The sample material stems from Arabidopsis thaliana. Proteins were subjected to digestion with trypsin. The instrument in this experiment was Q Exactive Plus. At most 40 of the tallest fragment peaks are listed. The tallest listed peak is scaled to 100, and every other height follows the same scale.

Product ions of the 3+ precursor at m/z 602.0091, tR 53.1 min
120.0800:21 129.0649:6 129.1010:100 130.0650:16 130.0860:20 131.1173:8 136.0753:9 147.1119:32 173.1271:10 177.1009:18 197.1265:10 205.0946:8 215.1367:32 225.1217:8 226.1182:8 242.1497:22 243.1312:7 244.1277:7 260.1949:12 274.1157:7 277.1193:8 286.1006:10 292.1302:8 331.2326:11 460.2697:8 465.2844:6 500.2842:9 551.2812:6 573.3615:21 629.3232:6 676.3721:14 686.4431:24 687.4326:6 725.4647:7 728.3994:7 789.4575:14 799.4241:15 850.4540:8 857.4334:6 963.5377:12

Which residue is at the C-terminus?
Lysine [K].

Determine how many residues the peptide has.
A total of 15 residues.

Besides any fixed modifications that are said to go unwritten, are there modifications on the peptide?
None.

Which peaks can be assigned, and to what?
ion	m/z
y1	147.1119
y2	260.1949
y3	331.2326
y4	460.2697
y5	573.3615
y6	686.4431
y8²⁺	465.2844
b2	243.1312
y1-H2O	129.1010
y1-NH3	130.0860
b2-H2O	225.1217
b4-H2O	500.2842
b5-H2O	629.3232
b7-H2O	857.4334
b9-NH3²⁺	551.2812
a2	215.1367
DK internal	244.1277
FE internal	277.1193
imm F	120.0800

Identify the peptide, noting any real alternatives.
EIKFELDDKILEALK
Confidence in the match: 0.99

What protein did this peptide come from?
Chloroplast stem-loop binding protein of 41 kDa a, chloroplastic (CSP41A, Q9LYA9), residues 387 to 401; the same sequence is also encoded elsewhere (other genes: 4).

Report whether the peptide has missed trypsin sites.
Missed after K3 and K9; count 2.